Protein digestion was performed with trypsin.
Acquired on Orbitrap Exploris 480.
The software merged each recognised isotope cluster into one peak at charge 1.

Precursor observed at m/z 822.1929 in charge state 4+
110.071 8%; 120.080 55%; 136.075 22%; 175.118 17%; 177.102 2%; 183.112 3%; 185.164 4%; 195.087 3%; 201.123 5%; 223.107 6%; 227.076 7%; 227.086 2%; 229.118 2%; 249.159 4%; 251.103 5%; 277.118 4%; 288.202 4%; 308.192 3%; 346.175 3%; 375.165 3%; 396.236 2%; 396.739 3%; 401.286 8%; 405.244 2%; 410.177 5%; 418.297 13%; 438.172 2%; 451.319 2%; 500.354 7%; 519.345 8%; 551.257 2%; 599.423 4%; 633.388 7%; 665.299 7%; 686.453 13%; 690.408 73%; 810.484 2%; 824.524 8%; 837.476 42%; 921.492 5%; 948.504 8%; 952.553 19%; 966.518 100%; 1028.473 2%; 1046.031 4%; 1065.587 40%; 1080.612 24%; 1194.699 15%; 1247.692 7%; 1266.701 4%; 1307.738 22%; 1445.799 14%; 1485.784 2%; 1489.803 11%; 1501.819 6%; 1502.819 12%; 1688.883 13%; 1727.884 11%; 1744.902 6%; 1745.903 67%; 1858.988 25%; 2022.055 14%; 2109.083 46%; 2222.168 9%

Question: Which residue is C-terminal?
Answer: R, that is, arginine.

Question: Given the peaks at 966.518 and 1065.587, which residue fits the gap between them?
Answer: They sit 99.069 apart, and that matches valine (V) (residue mass 99.068).

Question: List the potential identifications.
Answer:
* [+304.2071]-LTNGFEVISYIGGEGHNLQEHSVVLIR, probability 99%

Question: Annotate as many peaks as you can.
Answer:
- y1, 175.12
- y2, 288.20
- y3, 401.29
- y4, 500.35
- y5, 599.42
- y6, 686.45
- y8, 952.55
- y9, 1080.61
- y11, 1307.74
- y13, 1501.82
- y16, 1744.90
- b1, 418.30
- b2, 519.35
- b3, 633.39
- b4, 690.41
- b5, 837.48
- b6, 966.52
- b7, 1065.59
- y16-NH3, 1727.88
- y19-NH3²⁺, 1046.03
- b6-H2O, 948.50
- b9-H2O, 1247.69
- int IS-H2O, 183.11
- int GH, 195.09
- int IS, 201.12
- int SY-CO, 223.11
- int EV, 229.12
- int SY, 251.10
- int FE, 277.12
- int EGHN, 438.17
- Imm-H, 110.07
- Imm-F, 120.08
- Imm-Y, 136.08